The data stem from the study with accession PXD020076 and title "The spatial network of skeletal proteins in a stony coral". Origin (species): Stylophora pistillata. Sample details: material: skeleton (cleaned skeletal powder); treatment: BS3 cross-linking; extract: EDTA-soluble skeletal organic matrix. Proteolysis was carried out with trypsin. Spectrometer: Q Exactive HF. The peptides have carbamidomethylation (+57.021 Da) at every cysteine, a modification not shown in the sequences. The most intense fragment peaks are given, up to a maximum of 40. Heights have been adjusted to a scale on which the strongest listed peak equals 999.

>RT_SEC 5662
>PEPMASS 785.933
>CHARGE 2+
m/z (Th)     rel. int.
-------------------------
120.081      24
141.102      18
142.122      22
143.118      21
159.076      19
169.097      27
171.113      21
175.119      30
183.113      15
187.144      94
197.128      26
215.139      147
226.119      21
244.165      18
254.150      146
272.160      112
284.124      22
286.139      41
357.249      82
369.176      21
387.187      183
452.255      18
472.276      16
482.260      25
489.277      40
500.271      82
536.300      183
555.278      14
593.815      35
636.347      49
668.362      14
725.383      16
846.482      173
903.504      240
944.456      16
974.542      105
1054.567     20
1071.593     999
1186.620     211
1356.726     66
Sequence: ITGLDPAGPLFTNVR (high, 99%)
Modified residues: none; Chemical formula: C71H115N19O21; Monoisotopic mass: 1569.8515 Da; Backbone bonds with an ion: 10 of 14; From protein: Pancreatic lipase-related protein 2 (PNLIPRP2, A0A2B4S6M7); Location: 91-105; Neutral mass: 1569.851 Da; Order not shown by the fragments: I1-T2, P9-L10, T12-V14
Fragment ions:
* 1071.593 = y10+
* 903.504 = y8+
* 1186.620 = y11+
* 536.300 = y10++
* 387.187 = internal TGLD
* 846.482 = y7+
* 215.139 = b2+
* 254.150 = b3-H2O+
* 272.160 = b3+
* 974.542 = y9+
* 187.144 = a2+
* 500.271 = b5+
* 1356.726 = y13+
* 636.347 = y5+
* 286.139 = internal GLD
* 489.277 = y4+
* 593.815 = y11++
* 175.119 = y1+
* 169.097 = internal PA
* 197.128 = b2-H2O+
* 482.260 = b5-H2O+
* 120.081 = immonium F
* 284.124 = internal DPA
* 171.113 = internal GL
* 226.119 = internal PAG
* 143.118 = internal GL-CO
* 1054.567 = y10-NH3+
* 159.076 = internal TG
* 452.255 = y8++
* 141.102 = internal PA-CO
* 244.165 = a3+
* 725.383 = b8+
* 472.276 = a5+
* 668.362 = b7+